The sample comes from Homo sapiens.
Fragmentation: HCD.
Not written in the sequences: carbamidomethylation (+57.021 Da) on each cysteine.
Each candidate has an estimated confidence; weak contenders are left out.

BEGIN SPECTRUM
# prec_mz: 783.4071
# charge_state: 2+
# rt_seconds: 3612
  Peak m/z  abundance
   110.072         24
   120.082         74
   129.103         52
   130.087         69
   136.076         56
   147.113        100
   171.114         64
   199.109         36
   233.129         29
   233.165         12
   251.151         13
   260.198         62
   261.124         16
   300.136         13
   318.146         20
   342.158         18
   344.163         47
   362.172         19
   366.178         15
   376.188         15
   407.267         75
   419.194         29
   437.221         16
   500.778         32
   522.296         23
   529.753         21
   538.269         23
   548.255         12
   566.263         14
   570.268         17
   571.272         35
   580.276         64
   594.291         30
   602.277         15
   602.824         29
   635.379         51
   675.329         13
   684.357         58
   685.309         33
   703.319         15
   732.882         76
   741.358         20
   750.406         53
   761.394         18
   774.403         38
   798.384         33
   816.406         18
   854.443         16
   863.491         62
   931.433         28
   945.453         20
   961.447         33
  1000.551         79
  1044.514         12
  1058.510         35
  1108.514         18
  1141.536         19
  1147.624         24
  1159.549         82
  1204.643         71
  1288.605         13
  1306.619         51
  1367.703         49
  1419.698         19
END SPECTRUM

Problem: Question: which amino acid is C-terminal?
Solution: Lysine (K)

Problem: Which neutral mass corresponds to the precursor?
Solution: Result 1564.800 Da; calc: (m/z − 1.00728) × 2.

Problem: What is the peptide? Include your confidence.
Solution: TPYGFHLDLDFLK (prob. 99%)

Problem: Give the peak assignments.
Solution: 147.11 is y1 +K; 260.20 is y2 +L; 407.27 is y3 +F; 522.30 is y4 +D; 635.38 is y5 +L; 750.41 is y6 +D; 863.49 is y7 +L; 1000.55 is y8 +H; 500.78 is y8++; 1147.62 is y9 +F; 1204.64 is y10 +G; 602.82 is y10++; 1367.70 is y11 +Y; 684.36 is y11++; 732.88 is y12++ +P; 199.11 is b2 +TP; 362.17 is b3 +Y; 419.19 is b4 +G; 566.26 is b5 +F; 703.32 is b6 +H; 816.41 is b7 +L; 931.43 is b8 +D; 1044.51 is b9 +L; 1159.55 is b10 +D; 580.28 is b10++; 1306.62 is b11 +F; 1419.70 is b12 +L; 129.10 is y1-H2O; 130.09 is y1-NH3; 344.16 is b3-H2O; 548.26 is b5-H2O; 685.31 is b6-H2O; 1141.54 is b10-H2O; 571.27 is b10-H2O++; 1288.61 is b11-H2O; 171.11 is a2; 538.27 is a5; 675.33 is a6; 774.40 is precursor-H2O++; 233.13 is internal-PY-CO; 251.15 is internal-HL; 261.12 is internal-PY; 318.15 is internal-PYG; 342.16 is internal-GFH; 366.18 is internal-HLD; 376.19 is internal-LDF; 602.28 is internal-PYGFH; 110.07 is imm. H; 120.08 is imm. F; 136.08 is imm. Y

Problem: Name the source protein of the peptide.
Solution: KN motif and ankyrin repeat domain-containing protein 3 (KANK3, Q6NY19), residues 38 to 50 (not unique: other genes encoding it, 1).